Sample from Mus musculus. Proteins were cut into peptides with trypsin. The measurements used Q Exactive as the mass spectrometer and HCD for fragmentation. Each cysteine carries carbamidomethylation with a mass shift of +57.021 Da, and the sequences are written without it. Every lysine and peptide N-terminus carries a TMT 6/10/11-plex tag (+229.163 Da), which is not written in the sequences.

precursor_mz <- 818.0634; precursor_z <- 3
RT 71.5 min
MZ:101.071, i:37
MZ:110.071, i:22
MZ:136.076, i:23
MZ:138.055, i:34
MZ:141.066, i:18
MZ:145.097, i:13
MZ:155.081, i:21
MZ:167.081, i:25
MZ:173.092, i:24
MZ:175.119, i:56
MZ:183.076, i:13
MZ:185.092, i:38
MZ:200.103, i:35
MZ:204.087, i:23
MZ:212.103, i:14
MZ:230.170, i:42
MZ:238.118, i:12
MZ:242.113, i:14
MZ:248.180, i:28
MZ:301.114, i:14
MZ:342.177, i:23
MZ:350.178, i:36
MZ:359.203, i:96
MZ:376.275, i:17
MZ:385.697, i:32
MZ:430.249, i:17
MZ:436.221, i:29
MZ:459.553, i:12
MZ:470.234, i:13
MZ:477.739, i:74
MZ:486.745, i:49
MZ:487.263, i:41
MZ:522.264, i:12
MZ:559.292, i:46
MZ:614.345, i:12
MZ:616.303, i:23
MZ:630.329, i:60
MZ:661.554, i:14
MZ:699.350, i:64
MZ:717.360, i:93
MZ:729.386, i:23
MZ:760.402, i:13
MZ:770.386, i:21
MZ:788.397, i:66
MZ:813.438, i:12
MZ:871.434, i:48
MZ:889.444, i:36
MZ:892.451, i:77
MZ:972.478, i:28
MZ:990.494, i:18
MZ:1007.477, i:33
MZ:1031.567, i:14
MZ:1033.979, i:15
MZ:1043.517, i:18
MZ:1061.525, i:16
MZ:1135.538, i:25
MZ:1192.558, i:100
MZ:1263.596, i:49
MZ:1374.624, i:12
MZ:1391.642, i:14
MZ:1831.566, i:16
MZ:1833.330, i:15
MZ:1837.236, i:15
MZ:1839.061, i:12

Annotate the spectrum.
y1+ +R 175.119, y3+ +PS 359.203, y4+ +Q 487.263, y5+ +E 616.303, y6+ +L 729.386, y7+ +Y 892.451, y8+ +D 1007.477, y10+ +GA 1135.538, y11+ +G 1192.558, y12+ +A 1263.596, y13+ +Q 1391.642, b2+ +EA 430.249, b3+ +E 559.292, b4+ +A 630.329, b5+ +S 717.360, b6+ +A 788.397, b7+ +T 889.444, b8+ +T 990.494, b9+ +A 1061.525, y3-NH3+ 342.177, y4-NH3+ 470.234, y13-NH3+ 1374.624, b5-H2O+ 699.350, b6-H2O+ 770.386, b7-H2O+ 871.434, b8-H2O+ 972.478, b9-H2O+ 1043.517, a6+ 760.402, internal AT-CO 145.097, internal AT-H2O 155.081, internal PS-H2O 167.081, internal AT 173.092, internal PS 185.092, internal AQ 200.103, internal GGAD 301.114, Q immonium 101.071, Y immonium 136.076, whole tag 230.170

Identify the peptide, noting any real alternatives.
{"EAEASATTAQAGGADYLEQPSR": 0.99}

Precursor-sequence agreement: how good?
That is an error of -1.3 ppm, since the calculated m/z is 818.0645.